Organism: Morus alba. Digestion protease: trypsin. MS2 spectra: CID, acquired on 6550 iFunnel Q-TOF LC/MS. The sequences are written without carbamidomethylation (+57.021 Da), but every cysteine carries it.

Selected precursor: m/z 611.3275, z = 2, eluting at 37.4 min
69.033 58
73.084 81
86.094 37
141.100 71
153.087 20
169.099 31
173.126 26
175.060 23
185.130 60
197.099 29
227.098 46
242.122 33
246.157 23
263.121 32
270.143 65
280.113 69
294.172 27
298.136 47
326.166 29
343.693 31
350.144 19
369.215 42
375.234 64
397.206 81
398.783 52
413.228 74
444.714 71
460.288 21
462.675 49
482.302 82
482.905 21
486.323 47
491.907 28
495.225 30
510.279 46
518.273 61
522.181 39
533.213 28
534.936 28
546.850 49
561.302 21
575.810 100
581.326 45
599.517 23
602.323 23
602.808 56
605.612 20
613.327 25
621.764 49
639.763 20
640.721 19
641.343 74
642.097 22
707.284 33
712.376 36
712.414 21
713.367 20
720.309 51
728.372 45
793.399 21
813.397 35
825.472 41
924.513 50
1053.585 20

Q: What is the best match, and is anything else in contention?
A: APEVIAEHTVR (prob. 90%)

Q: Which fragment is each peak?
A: 375.234 (y_3 +TVR); 641.343 (y_5 +EH); 712.376 (y_6 +A); 825.472 (y_7 +I); 413.228 (y_7^2+); 924.513 (y_8 +V); 1053.585 (y_9 +E); 575.810 (y_10^2+ +P); 169.099 (b_2 +AP); 298.136 (b_3 +E); 397.206 (b_4 +V); 581.326 (b_6 +IA); 518.273 (y_9-H2O^2+); 141.100 (a_2); 270.143 (a_3); 369.215 (a_4); 602.323 (precursor-H2O^2+); 602.808 (precursor-NH3^2+); 86.094 (Imm-L/I)